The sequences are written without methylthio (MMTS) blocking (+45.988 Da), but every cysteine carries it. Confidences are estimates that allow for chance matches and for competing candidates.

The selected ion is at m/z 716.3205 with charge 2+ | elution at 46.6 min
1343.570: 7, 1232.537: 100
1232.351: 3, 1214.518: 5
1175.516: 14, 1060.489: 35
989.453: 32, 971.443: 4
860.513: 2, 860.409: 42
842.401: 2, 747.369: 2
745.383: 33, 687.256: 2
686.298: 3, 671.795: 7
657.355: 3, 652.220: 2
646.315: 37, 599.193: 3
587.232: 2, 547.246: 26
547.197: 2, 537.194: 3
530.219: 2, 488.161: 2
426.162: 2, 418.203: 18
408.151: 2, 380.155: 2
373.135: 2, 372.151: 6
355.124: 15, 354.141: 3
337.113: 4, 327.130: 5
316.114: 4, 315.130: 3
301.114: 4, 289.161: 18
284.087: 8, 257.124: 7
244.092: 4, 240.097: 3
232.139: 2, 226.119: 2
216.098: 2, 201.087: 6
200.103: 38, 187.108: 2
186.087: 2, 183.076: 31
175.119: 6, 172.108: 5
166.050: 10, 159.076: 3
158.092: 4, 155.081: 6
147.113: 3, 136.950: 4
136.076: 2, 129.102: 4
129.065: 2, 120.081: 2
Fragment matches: y1+ +R (175.119); y2+ +G (232.139); y3+ +G (289.161); y4+ +E (418.203); y5+ +E (547.246); y6+ +V (646.315); y7+ +V (745.383); y8+ +D (860.409); y9+ +E (989.453); y10+ +A (1060.489); y11+ +D (1175.516); y12+ +G (1232.537); b2+ +AQ (200.103); b3+ +G (257.124); b4+ +D (372.151); b7+ +AED (687.256); y1-NH3+ (158.092); y5-NH3+ (530.219); y8-H2O+ (842.401); y9-H2O+ (971.443); y12-H2O+ (1214.518); y13-NH3+ (1343.570); y13-H2O++ (671.795); b2-NH3+ (183.076); b3-NH3+ (240.097); b4-H2O+ (354.141); b4-NH3+ (355.124); b5-NH3+ (426.162); a2+ (172.108); internal-QG (186.087); internal-AE (201.087); internal-GDA (244.092); internal-QGD (301.114); internal-DAE (316.114); internal-GDAE (373.135)
Proposed sequence: AQGDAEDVVEEGGR
Confidence: 99%
Other contenders: none close
Calculated mass: 1430.6274 Da; Matched intensity: 85%; Bond coverage: 12 of 13; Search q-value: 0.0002; Observed mass: 1430.626 Da; Stretches of unproven order: A1-Q2

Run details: Source species: Marchantia polymorpha. Digestion of the proteins employed trypsin. Instrument: Orbitrap Exploris 480, HCD.